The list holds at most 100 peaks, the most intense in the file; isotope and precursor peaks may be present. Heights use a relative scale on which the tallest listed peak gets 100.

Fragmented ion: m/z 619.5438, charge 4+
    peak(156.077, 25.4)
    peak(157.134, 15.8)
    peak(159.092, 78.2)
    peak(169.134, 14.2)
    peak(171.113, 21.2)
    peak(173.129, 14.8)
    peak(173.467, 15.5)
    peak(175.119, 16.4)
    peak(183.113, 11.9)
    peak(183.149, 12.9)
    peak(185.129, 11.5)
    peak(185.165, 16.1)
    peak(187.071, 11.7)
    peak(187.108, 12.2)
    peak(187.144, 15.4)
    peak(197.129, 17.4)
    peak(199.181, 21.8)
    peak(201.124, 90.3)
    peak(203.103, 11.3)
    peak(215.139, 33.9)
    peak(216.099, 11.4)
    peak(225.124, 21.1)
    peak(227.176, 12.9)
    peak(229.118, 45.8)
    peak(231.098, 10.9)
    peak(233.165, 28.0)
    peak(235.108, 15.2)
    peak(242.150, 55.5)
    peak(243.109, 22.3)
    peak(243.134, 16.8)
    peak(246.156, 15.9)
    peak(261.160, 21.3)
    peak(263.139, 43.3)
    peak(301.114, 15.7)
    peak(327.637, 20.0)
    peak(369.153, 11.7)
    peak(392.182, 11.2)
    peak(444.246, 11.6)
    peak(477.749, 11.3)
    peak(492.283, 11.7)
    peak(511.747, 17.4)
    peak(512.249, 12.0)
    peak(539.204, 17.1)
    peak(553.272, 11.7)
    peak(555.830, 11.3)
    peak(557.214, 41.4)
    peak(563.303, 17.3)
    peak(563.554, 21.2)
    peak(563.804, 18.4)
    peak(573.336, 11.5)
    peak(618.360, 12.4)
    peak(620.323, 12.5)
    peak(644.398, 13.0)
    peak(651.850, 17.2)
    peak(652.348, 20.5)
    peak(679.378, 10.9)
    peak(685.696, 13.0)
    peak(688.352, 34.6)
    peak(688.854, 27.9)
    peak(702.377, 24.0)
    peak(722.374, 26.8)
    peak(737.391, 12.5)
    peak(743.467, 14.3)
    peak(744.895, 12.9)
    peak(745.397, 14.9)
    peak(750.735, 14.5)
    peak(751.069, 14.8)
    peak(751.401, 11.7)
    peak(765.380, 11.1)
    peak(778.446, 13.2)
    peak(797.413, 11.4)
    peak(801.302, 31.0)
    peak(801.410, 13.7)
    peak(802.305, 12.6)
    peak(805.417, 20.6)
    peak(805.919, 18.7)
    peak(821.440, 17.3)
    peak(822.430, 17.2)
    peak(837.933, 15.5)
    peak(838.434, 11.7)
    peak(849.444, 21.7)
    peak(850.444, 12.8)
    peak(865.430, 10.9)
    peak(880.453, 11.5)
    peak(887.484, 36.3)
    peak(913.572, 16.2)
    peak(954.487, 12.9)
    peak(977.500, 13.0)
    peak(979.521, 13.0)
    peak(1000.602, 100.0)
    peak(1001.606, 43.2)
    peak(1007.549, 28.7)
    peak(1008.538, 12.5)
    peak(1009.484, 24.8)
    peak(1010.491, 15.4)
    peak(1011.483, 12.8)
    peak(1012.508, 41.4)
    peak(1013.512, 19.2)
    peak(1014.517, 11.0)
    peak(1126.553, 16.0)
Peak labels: y1+ = 156.077, imm W = 159.092, y2+ = 243.109, b6++ = 327.637, b5-H2O+ = 539.204, b5+ = 557.214, y11-H2O++ = 563.804, y14++ = 688.352, y14++ 13C = 688.854, y15++ = 744.895, y15++ 13C = 745.397, y8+ = 797.413, b7+ = 801.302, b7+ 13C = 802.305, y16++ = 837.933, y16++ 13C = 838.434, y10+ = 1007.549
Peptide: C[Carbamidomethyl]HTSAPM[Oxidation]WLSGSHPILGDGIVSH
Conf.: 90%
Explained intensity: 21% | Backbone bonds with an ion: 9 of 22 | Peptide ends: one end was not made by the enzyme | Residues the ladder does not order: C1-A5, S10-H13, P14-I15, L16-V21

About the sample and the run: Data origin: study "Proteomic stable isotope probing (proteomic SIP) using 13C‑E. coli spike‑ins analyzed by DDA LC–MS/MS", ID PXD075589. Conditions of this sample: organism: mouse gut microbiome with Escherichia coli spike-in; material: feces peptides spiked with E. coli peptides; treatment: 13C-labeled E. coli peptide spike-in; dose: 2 atom% 13C. The enzyme used for digestion was trypsin. Fragmentation: HCD; instrument: Orbitrap Fusion.